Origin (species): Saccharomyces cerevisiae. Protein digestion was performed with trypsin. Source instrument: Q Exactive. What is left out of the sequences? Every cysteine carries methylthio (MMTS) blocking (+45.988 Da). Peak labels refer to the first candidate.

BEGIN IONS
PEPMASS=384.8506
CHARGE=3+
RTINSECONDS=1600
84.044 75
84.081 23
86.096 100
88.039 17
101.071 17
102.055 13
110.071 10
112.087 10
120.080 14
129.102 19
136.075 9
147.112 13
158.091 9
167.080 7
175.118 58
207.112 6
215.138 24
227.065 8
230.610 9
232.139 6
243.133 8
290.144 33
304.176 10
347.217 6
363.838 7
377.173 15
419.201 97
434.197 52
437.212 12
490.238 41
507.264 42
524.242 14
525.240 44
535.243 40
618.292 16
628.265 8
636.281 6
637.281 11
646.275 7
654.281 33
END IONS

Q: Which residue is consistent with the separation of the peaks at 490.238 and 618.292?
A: The distance between the peaks is 128.054, which fits the residue mass of glutamine (Q), 128.059.

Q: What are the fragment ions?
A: [(175.118, "y1"), (290.144, "y2"), (377.173, "y3"), (434.197, "y4"), (535.243, "y5"), (304.176, "b2"), (419.201, "b3"), (490.238, "b4"), (618.292, "b5"), (158.091, "y1-NH3"), (646.275, "y6-NH3"), (84.044, "imm. Q-NH3"), (88.039, "imm. D"), (101.071, "imm. Q"), (112.087, "imm. R-NH3"), (120.080, "imm. F")]

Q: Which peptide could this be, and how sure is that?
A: RFDAQTGSDR
Confidence: 0.99

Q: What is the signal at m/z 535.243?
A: m/z 535.243, ion y5, the last 5 residues (TGSDR), charge 1+.

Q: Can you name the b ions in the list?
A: b2, b3, b4 and b5.

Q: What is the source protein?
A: 26S proteasome regulatory subunit 6B homolog (RPT3, P33298), residues 281 to 290.